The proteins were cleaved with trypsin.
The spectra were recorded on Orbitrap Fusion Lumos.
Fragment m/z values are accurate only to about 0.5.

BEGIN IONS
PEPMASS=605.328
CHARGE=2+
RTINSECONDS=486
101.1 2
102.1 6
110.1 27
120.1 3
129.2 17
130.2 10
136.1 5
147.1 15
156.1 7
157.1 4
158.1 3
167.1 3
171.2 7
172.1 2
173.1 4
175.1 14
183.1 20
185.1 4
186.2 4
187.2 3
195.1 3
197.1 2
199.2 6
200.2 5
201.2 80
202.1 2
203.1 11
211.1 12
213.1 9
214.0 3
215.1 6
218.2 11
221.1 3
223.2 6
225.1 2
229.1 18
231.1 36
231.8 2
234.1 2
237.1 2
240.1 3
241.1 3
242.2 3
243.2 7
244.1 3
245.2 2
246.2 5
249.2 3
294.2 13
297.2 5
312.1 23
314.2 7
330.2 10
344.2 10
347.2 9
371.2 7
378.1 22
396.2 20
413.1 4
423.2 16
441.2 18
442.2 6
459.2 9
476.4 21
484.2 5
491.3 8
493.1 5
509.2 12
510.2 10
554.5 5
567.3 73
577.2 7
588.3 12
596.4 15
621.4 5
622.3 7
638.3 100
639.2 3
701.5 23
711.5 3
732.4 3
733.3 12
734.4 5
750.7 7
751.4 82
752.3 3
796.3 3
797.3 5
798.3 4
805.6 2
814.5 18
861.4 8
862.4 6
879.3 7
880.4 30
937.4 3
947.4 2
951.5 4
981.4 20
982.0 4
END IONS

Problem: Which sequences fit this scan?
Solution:
  EEHLLEQLAK (confidence 0.99)

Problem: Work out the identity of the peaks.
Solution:
102.1,a1
110.1,imm(H)
129.2,y1-H2O
147.1,y1
218.2,y2
231.1,a2
314.2,y3-NH3
378.1,b3-H2O
396.2,b3
441.2,y4-H2O
442.2,y4-H2O isotope
459.2,y4
476.4,y8(2+)
491.3,b4-H2O
509.2,b4
588.3,y5
596.4,prec-H2O(2+)
622.3,b5
701.5,y6
733.3,b6-H2O
734.4,b6-H2O isotope
751.4,b6
752.3,b6 isotope
814.5,y7
861.4,b7-H2O
879.3,b7
951.5,y8

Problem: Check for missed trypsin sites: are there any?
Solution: None were missed.

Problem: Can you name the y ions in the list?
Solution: y1, y2, y4, y5, y6, y7 and y8.

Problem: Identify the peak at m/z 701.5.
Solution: The peak at m/z 701.5 is assigned to y6, which represents the last 6 residues (LEQLAK), charge 1+.

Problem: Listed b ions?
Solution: b3, b4, b5, b6 and b7.